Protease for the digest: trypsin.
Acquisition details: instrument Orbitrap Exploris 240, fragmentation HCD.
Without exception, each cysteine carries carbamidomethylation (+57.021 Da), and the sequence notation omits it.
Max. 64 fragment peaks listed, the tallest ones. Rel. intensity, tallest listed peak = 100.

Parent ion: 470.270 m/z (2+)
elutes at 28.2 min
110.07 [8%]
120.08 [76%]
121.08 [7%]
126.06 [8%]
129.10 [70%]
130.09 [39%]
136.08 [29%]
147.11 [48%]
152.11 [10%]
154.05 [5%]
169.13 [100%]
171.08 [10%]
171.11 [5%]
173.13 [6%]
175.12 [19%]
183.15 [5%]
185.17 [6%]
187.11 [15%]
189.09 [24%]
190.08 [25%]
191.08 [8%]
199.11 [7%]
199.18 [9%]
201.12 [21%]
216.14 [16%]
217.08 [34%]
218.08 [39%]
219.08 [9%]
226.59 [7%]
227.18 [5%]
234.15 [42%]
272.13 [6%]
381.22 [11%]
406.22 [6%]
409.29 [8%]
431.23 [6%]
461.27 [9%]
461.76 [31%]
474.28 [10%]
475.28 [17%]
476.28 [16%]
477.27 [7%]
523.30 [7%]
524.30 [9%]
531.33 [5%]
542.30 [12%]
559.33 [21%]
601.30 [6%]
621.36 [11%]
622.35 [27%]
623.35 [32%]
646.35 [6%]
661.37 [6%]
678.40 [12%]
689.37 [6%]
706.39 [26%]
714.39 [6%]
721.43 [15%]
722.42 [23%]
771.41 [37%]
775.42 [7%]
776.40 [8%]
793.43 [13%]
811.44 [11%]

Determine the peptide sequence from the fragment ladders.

Neutral mass 938.525 Da (precursor m/z 470.270, 2+).

Start at 19.018 (water plus a proton) and follow the y series from the C-terminus:
y1 147.11: +128.09 = K
y2 234.15: +87.04 = S
y 601.30: +367.15 = a stretch of undetermined residues
y 714.39: +113.09 = L/I
y 811.44: +97.05 = P
MH+ exceeds the last y ion by 128.09, corresponding to K

b series, N-terminal residue first, counted from a proton (1.007):
b 706.39: +705.38 = a stretch of undetermined residues
b 793.43: +87.04 = S
From the last b ion up to MH+ less water: 128.09 = K

Result: KPL[gap 367.15]SK, incomplete where a mass is shown. Leu and Ile weigh the same, so both are written L.

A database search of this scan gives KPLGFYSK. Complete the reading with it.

GFY weighs 367.153, for the gap of 367.15.
Peptide mass: 938.523 Da (calculated).

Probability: 95%
Also possible: KPLGYFSK (5%)
Annotated peaks (best match):
m/z 120.08: imm F
m/z 129.10: y1-H2O
m/z 130.09: y1-NH3
m/z 136.08: imm Y
m/z 147.11: y1
m/z 216.14: y2-H2O
m/z 234.15: y2
m/z 406.22: y7²⁺
m/z 461.27: precursor-H2O²⁺
m/z 461.76: precursor-NH3²⁺
m/z 601.30: y5
m/z 678.40: a6
m/z 689.37: b6-NH3
m/z 706.39: b6
m/z 714.39: y6
m/z 775.42: b7-H2O
m/z 776.40: b7-NH3
m/z 793.43: b7
m/z 811.44: y7